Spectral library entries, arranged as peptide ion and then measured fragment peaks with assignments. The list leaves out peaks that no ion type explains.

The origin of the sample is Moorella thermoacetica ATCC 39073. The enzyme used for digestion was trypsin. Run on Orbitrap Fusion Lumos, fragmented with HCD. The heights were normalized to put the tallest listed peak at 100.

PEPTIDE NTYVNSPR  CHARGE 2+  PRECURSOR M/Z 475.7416
136.076 100 immonium Y
158.093 7 y1-NH3
175.119 41 y1
188.103 17 a2
198.088 7 b2-H2O
216.098 20 b2
255.145 12 y2-NH3
272.173 7 y2
359.204 7 y3
361.149 5 b3-H2O
456.221 6 y4-NH3
473.248 40 y4
572.316 59 y5
735.380 59 y6
Chance of being right: 0.90

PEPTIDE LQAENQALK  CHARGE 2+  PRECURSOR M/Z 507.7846
129.103 18 y1-H2O
130.087 11 y1-NH3
147.113 21 y1
183.076 4 int AE-H2O
200.104 4 int QA
201.088 4 int AE
225.123 19 b2-NH3
242.150 29 b2
243.109 9 int NQ
260.197 10 y2
313.187 6 b3
314.145 7 int NQA
331.234 12 y3
442.231 24 b4
443.188 12 int QAEN
459.291 6 y4
573.336 16 y5
684.370 4 y6-H2O
702.378 17 y6
756.394 3 y7-NH3
773.416 100 y7
884.449 29 y8-NH3
901.477 9 y8
Chance of being right: 0.99

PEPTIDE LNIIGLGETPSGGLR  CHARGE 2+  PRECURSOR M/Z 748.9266
143.118 3 int IG-CO
171.113 2 int IG
175.119 9 y1
199.181 5 int II-CO
200.139 8 a2
211.107 7 b2-NH3
227.176 2 int II
228.135 78 b2
284.197 4 int IIG
313.224 3 a3
341.219 33 b3
398.240 7 int NIIG
483.331 2 a5
494.297 5 b5-NH3
511.324 6 b5
569.305 5 y6-NH3
586.332 17 y6
687.380 18 y7
798.418 2 y8-H2O
816.424 11 y8
873.444 63 y9
986.530 19 y10
1025.534 4 y11-H2O
1043.549 100 y11
1156.635 40 y12
1269.719 7 y13
Chance of being right: 0.99

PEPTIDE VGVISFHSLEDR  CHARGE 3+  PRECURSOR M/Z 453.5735
110.072 38 immonium H
120.081 70 immonium F
129.102 53 a2
157.097 26 b2
158.093 9 y1-NH3
175.119 82 y1
185.165 45 int VI-CO
201.125 22 int IS
213.162 17 int VI
256.168 9 b3
285.136 11 int FH
290.148 23 y2
338.180 30 int HSL
369.681 12 y6-H2O++
372.169 12 int SFH
378.686 60 y6++
419.188 9 y3
443.217 8 y7-H2O++
486.733 10 y8-H2O++
495.736 58 y8++
532.276 19 y4
552.275 40 y9++
619.306 100 y5
630.321 55 y11++
756.364 61 y6
903.438 28 y7
972.459 9 y8-H2O
990.468 74 y8
1103.559 14 y9
Chance of being right: 0.99

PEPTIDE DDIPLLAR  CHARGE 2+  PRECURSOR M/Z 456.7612
175.119 40 y1
203.067 9 a2
231.061 9 b2
285.192 21 y5++
359.240 34 y3
472.324 16 y4
569.378 100 y5
Chance of being right: 0.99